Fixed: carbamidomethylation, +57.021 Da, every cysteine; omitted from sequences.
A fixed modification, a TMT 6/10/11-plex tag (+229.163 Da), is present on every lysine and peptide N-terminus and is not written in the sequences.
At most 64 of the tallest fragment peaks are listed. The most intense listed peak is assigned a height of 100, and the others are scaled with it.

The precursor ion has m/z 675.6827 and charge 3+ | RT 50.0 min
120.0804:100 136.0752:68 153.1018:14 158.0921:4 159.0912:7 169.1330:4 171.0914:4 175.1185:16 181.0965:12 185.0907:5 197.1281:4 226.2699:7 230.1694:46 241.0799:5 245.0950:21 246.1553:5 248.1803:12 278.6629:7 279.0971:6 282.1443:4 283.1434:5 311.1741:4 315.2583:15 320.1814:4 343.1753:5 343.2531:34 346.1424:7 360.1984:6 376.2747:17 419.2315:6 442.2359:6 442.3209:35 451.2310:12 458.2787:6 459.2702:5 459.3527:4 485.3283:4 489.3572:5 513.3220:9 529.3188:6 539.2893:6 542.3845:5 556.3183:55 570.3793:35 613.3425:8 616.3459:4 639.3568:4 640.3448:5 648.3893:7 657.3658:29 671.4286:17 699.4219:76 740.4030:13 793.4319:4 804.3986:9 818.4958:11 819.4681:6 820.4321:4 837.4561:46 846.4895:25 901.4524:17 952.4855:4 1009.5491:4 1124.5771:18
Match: IVQEFYDPM(ox)TPVNAR, probability 0.99
Modified residues: oxidation on M9; Molecular formula: C88[13C]4H142N21[15N]O27S; Calculated mass: 2024.0240 Da; Mass error: +1.1 ppm; Explained intensity: 83%; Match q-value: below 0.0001; From protein: Claudin-1 (CLDN1, O95832); Position in protein: 144-158
Peak assignments:
120.0804 100 imm. F
136.0752 68 imm. Y
153.1018 14 unassigned
158.0921 4 y1-NH3
159.0912 7 unassigned
169.1330 4 int. PV-CO
171.0914 4 unassigned
175.1185 16 y1
181.0965 12 unassigned
185.0907 5 unassigned
197.1281 4 int. PV
226.2699 7 unassigned
230.1694 46 tag ion
241.0799 5 unassigned
245.0950 21 int. PM(ox)
246.1553 5 y2
248.1803 12 unassigned
278.6629 7 y5²⁺
279.0971 6 int. YD
282.1443 4 unassigned
283.1434 5 unassigned
311.1741 4 unassigned
315.2583 15 a1
320.1814 4 y6-H2O²⁺
343.1753 5 y3-NH3
343.2531 34 b1
346.1424 7 int. PM(ox)T
360.1984 6 y3
376.2747 17 unassigned
419.2315 6 y8-CH4SO²⁺
442.2359 6 y4-NH3
442.3209 35 b2
451.2310 12 y8²⁺
458.2787 6 unassigned
459.2702 5 y4
459.3527 4 unassigned
485.3283 4 unassigned
489.3572 5 unassigned
513.3220 9 unassigned
529.3188 6 unassigned
539.2893 6 y5-NH3
542.3845 5 a3
556.3183 55 y5
570.3793 35 b3
613.3425 8 unassigned
616.3459 4 unassigned
639.3568 4 y6-H2O
640.3448 5 y6-NH3
648.3893 7 unassigned
657.3658 29 y6
671.4286 17 a4
699.4219 76 b4
740.4030 13 y7-CH4SO
793.4319 4 unassigned
804.3986 9 y7
818.4958 11 a5
819.4681 6 unassigned
820.4321 4 unassigned
837.4561 46 y8-CH4SO
846.4895 25 b5
901.4524 17 y8
952.4855 4 y9-CH4SO
1009.5491 4 b6
1124.5771 18 b7

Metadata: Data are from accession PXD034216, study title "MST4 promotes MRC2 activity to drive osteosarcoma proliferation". Source organism: Homo sapiens. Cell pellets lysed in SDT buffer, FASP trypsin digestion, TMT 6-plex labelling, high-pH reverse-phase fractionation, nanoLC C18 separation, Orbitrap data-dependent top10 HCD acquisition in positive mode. The sample: strain: SaOS-2; material: osteosarcoma cells; tmt mix: MST4 overexpression and empty vector control, three replicates each. Proteins were digested with trypsin. The peptide ions were fragmented by HCD; the mass spectrometer was Orbitrap Fusion.